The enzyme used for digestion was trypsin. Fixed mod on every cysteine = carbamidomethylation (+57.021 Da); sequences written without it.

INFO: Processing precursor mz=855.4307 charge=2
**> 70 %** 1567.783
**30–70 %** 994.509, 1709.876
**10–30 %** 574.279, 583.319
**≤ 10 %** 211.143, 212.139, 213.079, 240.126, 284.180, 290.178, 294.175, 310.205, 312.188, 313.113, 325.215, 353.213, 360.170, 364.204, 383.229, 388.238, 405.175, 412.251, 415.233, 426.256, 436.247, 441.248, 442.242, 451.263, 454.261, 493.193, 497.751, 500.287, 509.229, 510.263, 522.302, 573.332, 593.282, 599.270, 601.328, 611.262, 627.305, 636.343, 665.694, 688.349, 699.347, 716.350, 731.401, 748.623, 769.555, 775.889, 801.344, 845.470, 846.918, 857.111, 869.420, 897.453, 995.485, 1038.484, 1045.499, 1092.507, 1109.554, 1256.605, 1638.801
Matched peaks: 211.143 internal-PI, 212.139 a3, 312.188 internal-PIT, 353.213 b4, 383.229 internal-APIT, 436.247 b5-H2O, 451.263 y3, 454.261 b5, 497.751 y8²⁺, 522.302 y4, 573.332 a6, 583.319 b6-H2O, 601.328 b6, 636.343 y5, 716.350 b7, 775.889 y13-NH3²⁺, 846.918 p-NH3²⁺, 897.453 y7, 994.509 y8, 1092.507 y9-NH3, 1109.554 y9, 1256.605 y10, 1567.783 y13, 1638.801 y14
Best hit: AAPITFDPFNNAYIR
How sure: confident, 99%
Elemental formula: C80H116N20O22 | Monoisotopic mass: 1708.8573 Da | Precursor error: -6.1 ppm | Bond coverage: 10 of 14 | Observed mass: 1708.847 Da